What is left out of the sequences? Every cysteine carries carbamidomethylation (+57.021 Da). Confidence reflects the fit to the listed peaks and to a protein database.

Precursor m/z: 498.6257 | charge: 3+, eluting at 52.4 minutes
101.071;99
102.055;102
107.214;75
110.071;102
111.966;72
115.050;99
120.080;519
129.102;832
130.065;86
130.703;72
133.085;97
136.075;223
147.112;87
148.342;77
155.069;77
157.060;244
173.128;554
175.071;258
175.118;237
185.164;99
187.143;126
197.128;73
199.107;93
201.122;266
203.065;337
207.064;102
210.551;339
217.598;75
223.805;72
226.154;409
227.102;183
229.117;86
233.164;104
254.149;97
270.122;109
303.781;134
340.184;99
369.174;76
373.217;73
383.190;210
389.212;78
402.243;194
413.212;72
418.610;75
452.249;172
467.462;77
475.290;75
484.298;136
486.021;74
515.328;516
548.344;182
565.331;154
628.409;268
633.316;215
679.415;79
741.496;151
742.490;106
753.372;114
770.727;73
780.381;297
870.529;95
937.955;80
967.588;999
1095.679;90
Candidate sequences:
#1 SDVPKPEILLNLR (prob. 99%)
Molecular formula: C67H116N18O20 | Monoisotopic mass: 1492.8613 Da | Explained intensity: 37% | Protein: Titin-like isoform X3 (LOC116288075, A0A6P8HDK5) | Precursor neutral mass: 1492.855 Da | Residues the ladder does not order: S1-D2, V3-P4, N11-L12
Peak assignments:
ion	m/z
imm(E)	102.06
a2	175.07
y1	175.12
b2	203.07
int PEI	340.18
y3	402.24
int PKPE	452.25
y8-H2O 2+	475.29
y8 2+	484.30
y4	515.33
y9 2+	548.34
int PKPEI	565.33
y5	628.41
y6	741.50
b7	753.37
y7	870.53
y8	967.59
y9	1095.68

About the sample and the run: The sample was sourced from Actinia fragacea. Enzyme: trypsin. Spectra were recorded on Q Exactive HF using HCD fragmentation.